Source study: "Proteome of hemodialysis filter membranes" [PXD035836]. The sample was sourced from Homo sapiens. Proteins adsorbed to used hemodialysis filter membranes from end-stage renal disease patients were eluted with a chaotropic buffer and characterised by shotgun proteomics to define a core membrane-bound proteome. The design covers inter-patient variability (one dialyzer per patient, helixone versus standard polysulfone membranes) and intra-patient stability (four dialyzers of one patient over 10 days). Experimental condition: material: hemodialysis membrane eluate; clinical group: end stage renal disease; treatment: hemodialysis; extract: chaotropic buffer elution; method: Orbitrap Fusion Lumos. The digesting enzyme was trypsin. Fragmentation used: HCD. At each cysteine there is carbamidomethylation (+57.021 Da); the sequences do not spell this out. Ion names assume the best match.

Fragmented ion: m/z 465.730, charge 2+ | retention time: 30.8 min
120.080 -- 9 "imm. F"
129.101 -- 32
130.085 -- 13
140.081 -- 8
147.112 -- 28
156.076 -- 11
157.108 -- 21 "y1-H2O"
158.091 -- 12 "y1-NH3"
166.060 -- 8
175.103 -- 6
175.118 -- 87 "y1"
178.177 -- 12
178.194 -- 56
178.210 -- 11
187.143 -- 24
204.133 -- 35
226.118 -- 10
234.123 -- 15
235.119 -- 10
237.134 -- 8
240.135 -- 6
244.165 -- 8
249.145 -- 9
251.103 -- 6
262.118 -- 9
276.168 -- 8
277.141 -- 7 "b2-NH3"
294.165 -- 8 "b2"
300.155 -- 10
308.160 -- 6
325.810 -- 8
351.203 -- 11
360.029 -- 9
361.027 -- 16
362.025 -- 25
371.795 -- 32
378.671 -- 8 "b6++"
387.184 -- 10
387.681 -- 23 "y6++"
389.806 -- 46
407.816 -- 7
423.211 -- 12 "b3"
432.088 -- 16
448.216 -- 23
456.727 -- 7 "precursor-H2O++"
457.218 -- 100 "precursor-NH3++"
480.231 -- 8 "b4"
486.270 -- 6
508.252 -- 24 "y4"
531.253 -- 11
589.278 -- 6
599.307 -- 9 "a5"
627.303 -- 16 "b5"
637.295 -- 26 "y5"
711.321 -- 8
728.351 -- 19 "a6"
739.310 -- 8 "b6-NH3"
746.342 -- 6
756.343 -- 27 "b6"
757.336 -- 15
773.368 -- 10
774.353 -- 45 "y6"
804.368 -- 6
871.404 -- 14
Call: RHEGFER (prob. 99%)
Elemental formula: C39H59N15O12
Cleavages seen: 6 of 6
Source protein: Spectrin alpha chain, erythrocytic 1 (SPTA1, P02549)
Protein positions: 1224-1230
Taxon: Homo sapiens